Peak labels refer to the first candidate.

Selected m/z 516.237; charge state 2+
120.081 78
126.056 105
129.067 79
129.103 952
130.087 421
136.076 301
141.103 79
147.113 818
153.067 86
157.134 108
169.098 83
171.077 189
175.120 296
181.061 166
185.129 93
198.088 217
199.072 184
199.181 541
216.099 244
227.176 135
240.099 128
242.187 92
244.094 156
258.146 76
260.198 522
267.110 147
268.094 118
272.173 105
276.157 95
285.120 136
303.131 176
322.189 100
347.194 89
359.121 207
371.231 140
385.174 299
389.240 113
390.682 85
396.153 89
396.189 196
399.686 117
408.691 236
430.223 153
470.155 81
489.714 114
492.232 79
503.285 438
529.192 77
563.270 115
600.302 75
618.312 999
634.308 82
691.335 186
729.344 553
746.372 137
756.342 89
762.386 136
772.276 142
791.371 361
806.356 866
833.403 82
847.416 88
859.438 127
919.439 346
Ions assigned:
| m/z | ion |
|---|---|
| 618.312 | y5+ |
| 129.103 | y1-H2O+ |
| 147.113 | y1+ |
| 729.344 | y6-NH3+ |
| 260.198 | y2+ |
| 503.285 | y4+ |
| 130.087 | y1-NH3+ |
| 408.691 | y7-NH3++ |
| 359.121 | int DNE |
| 171.077 | a2+ |
| 199.072 | b2+ |
| 303.131 | int SSQ |
| 181.061 | b2-H2O+ |
| 772.276 | b7+ |
| 371.231 | y3-H2O+ |
| 746.372 | y6+ |
| 285.120 | int SSQ-H2O |
| 268.094 | b3-H2O+ |
| 389.240 | y3+ |
| 242.187 | y2-H2O+ |
| 396.153 | b4-H2O+ |
| 833.403 | y7+ |
| 529.192 | b5+ |
| 600.302 | y5-H2O+ |
Assignment: (-17.03)-QSSQDNELK (prob. 0.99)
Calculated mass: 1030.4567 Da; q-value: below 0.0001; Species: Homo sapiens; Neutral mass: 1030.459 Da; Residues the ladder does not order: Q1-S2

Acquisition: The specimen is from Homo sapiens. Conditions of this sample: strain: A375 melanoma cell line; material: cells; extract: streptavidin enrichment of biotinylated proteins. Digest: trypsin. Instrument used: Q Exactive. Fragmentation used: HCD.